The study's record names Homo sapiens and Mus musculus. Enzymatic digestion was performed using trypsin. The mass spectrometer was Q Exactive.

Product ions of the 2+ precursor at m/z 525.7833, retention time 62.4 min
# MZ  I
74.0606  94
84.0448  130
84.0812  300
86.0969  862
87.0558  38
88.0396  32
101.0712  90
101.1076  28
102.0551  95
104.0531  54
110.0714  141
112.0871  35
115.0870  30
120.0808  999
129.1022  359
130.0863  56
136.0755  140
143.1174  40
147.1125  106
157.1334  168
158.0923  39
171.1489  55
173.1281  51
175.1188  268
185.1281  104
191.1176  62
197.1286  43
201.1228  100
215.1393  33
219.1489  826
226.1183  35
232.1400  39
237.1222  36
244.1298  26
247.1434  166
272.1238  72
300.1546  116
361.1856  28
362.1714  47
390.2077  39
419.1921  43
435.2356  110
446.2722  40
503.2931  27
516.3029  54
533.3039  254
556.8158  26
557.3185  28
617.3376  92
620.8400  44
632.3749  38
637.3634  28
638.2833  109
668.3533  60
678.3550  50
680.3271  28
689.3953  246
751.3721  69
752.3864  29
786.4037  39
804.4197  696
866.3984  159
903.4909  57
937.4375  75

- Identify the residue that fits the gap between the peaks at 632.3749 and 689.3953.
  The spacing comes out at 57.0204. That corresponds to glycine (G), residue mass 57.0215.

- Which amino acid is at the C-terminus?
  Arginine, R.

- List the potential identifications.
  1. FVDGVSTVAR (confidence 0.99)

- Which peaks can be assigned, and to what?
  - 175.1188: y1
- 446.2722: y4
- 533.3039: y5
- 632.3749: y6
- 689.3953: y7
- 804.4197: y8
- 903.4909: y9
- 247.1434: b2
- 362.1714: b3
- 419.1921: b4
- 158.0923: y1-17
- 786.4037: y8-18
- 219.1489: a2
- 173.1281: internal TV-28
- 201.1228: internal TV
- 226.1183: internal GVS-18
- 244.1298: internal GVS
- 272.1238: internal VDG
- 74.0606: T immonium
- 88.0396: D immonium
- 112.0871: R-17 immonium
- 120.0808: F immonium
Probable second peptide in the scan: LADINYEGR, charge 2, m/z 525.76; its peaks: b2 185.1281, y2 232.1400, b3 300.1546, y3 361.1856, y6 751.3721, y7 866.3984, y8 937.4375